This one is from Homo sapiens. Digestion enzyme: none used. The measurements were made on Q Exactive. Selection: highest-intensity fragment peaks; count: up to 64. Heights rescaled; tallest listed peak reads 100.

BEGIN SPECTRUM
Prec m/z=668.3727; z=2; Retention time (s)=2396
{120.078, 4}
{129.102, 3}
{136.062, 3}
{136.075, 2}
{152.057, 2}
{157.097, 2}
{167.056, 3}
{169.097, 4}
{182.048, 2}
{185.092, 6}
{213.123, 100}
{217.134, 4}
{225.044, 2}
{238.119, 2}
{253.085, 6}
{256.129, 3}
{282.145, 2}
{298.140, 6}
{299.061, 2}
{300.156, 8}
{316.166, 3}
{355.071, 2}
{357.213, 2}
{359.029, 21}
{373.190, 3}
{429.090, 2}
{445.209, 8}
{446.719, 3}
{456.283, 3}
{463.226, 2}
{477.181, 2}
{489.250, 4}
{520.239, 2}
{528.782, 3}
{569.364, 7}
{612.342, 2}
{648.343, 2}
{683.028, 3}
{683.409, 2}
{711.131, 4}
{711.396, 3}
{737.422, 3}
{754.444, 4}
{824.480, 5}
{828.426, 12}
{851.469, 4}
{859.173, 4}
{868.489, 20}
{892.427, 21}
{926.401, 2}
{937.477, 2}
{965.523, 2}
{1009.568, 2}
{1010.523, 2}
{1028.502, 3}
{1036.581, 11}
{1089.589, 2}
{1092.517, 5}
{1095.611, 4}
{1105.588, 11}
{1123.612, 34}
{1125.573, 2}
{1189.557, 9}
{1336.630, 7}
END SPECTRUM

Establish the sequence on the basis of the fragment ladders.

The precursor appears at m/z 668.3727 with charge 2+; its neutral mass is 1334.731 Da.

b series, read from the N-terminus, starting from a proton (1.007):
b ion 357.213: +356.206 = a gap (residues unknown)
b ion 456.283: +99.070 = V
b ion 569.364: +113.081 = L/I
b ion 683.409: +114.045 = N
b ion 754.444: +71.035 = A
b ion 868.489: +114.045 = N
b ion 1036.581: +168.092 = perhaps A + P (order unknown)
b ion 1123.612: +87.031 = S
Going from the last b ion to the whole peptide (MH+ minus water): 194.12 = tentatively P + P

So far the sequence reads [gap 356.206]VLNAN[gap 168.092]S[gap 194.12], with masses in place of the unread parts. Mass does not tell L from I, so L stands for either.

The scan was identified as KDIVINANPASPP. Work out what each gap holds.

- KDI: calculated 356.206, observed 356.206
- PA: calculated 168.090, observed 168.092
- PP: calculated 194.106, observed 194.12
The whole peptide comes to 1334.719 Da, against 1334.731 measured.

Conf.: near certain
Marked peaks:
y2: 213.12
b11: 1123.61
b8: 868.49
b10: 1036.58
y3: 300.16
b5: 569.36
SP internal: 185.09
b8-NH3: 851.47
a11: 1095.61
PA internal: 169.10
b7: 754.44
PAS internal: 256.13
b4: 456.28
b7-NH3: 737.42
b6: 683.41
y3-H2O: 282.15
SP-CO internal: 157.10
PAS-H2O internal: 238.12
b3: 357.21